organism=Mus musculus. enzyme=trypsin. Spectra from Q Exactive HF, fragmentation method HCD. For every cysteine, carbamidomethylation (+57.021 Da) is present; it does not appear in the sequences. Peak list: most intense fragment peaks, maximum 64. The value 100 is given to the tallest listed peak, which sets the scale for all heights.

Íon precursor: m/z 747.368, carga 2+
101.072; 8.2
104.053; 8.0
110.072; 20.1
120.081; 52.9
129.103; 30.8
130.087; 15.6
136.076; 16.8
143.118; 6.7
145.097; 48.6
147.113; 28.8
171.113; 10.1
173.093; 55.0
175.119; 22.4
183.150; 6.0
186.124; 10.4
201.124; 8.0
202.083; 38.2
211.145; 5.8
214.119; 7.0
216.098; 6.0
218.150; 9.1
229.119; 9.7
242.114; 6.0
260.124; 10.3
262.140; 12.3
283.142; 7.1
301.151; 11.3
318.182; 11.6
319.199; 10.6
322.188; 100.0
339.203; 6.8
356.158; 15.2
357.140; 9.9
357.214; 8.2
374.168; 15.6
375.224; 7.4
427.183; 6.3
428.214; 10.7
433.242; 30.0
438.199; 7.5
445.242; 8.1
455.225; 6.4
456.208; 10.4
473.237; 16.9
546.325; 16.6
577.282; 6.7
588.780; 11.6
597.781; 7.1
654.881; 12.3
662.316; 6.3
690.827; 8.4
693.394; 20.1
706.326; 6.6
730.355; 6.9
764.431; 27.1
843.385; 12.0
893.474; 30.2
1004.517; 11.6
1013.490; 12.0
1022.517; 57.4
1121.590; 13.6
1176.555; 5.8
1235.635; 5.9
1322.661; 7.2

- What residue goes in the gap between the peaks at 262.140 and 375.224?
  Taking the difference yields 113.084, in agreement with leucine or isoleucine (L/I), residue mass 113.084.

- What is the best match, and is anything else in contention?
  LGFYGLHESDLDK (confidence 99%)

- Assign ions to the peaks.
  - imm. H, 110.072
- imm. F, 120.081
- y1-H2O, 129.103
- y1-NH3, 130.087
- imm. Y, 136.076
- a2, 143.118
- y1, 147.113
- b2, 171.113
- y2, 262.140
- b3, 318.182
- y3-H2O, 357.214
- y3, 375.224
- y5, 577.282
- y10 2+, 588.780
- y11 2+, 662.316
- y12 2+, 690.827
- y6, 706.326
- y7, 843.385
- y9, 1013.490
- y10, 1176.555
Probably co-isolated: TASNVEEAFINTAK, 2+, precursor 747.87. Ions: b2 173.093, y2 218.150, b3 260.124, y3 319.199, b4 374.168, y4 433.242, b5 473.237, y5 546.325, y6 693.394, y7 764.431, y8 893.474, y9 1022.517, y10 1121.590, y11 1235.635, y12 1322.661